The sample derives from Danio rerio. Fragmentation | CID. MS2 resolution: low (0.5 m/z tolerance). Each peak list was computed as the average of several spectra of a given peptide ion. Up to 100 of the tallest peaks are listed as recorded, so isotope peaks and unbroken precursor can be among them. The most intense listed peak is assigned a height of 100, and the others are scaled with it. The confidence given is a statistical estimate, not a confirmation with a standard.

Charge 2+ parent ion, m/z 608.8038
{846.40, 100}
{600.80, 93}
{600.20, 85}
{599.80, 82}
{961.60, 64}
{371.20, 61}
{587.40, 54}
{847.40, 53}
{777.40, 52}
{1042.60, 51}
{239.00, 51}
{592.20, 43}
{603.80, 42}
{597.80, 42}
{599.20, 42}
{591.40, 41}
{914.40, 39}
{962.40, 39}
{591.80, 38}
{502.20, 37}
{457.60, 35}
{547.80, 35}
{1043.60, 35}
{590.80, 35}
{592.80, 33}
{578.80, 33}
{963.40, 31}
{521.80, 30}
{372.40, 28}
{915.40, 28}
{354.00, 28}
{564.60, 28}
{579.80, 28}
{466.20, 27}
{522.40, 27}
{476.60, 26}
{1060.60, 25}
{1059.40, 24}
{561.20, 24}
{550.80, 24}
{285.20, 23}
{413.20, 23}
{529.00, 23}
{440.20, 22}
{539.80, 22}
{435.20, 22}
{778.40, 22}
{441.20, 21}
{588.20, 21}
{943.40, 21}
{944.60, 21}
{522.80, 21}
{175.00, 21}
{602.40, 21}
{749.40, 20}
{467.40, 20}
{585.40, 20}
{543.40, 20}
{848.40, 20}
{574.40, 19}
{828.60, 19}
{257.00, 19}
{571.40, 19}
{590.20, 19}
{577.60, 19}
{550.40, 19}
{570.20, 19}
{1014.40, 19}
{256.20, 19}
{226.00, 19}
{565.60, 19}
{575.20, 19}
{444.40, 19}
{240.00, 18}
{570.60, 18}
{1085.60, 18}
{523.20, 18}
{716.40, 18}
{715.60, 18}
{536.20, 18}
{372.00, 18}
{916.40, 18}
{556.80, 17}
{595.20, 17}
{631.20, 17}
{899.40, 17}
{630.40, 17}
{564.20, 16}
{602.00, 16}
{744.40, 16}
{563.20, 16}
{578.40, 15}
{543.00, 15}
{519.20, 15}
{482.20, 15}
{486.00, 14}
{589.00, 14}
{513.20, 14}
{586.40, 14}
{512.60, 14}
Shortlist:
* VRDMQFHQR (0.99)
Elemental formula: C51H81N19O14S
Backbone bonds with an ion: 7 of 8
Residues whose order the peaks leave open: V1-R2
Fragment annotation: 175.00 (y1+), 440.20 (y3+), 587.40 (y4+), 846.40 (y6+), 961.60 (y7+), 256.20 (b2+), 371.20 (b3+), 502.20 (b4+), 630.40 (b5+), 777.40 (b6+), 914.40 (b7+), 1042.60 (b8+), 521.80 (b8++), 285.20 (y2-H2O+), 943.40 (y7-H2O+), 600.20 (precursor-H2O++), 778.40 (b6+ 13C), 847.40 (y6+ 13C), 915.40 (b7+ 13C), 962.40 (y7+ 13C), 1043.60 (b8+ 13C)